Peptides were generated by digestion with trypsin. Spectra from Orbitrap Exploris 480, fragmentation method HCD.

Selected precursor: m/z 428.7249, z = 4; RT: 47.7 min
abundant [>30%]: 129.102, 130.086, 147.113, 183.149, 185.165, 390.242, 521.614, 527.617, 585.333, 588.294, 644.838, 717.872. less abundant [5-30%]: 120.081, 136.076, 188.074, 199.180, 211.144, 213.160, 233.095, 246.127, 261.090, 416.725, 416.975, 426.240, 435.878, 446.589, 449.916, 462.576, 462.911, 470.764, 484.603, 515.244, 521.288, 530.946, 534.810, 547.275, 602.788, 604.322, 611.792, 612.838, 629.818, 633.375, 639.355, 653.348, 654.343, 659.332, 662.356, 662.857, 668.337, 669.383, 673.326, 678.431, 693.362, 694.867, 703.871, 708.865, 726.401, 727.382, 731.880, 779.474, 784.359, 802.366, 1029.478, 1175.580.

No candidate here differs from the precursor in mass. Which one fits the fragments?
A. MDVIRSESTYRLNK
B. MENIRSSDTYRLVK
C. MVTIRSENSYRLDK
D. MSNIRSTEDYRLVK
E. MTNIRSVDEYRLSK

Select B (MENIRSSDTYRLVK). Matching b and y ions: 2 for A, 11 for B, 2 for C, 3 for D and 3 for E.

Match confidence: 99%
Peak assignments: {"y1-H2O": 129.102, "y1-NH3": 130.086, "immonium Y": 136.076, "y1": 147.113, "a2": 233.095, "b2": 261.090, "y6^2+": 390.242, "y11^3+": 446.589, "y12^3+": 484.603, "y13^3+": 527.617, "y10-NH3^2+": 604.322, "y10^2+": 612.838, "y11^2+": 669.383, "y5": 678.431, "y12^2+": 726.401, "y6": 779.474}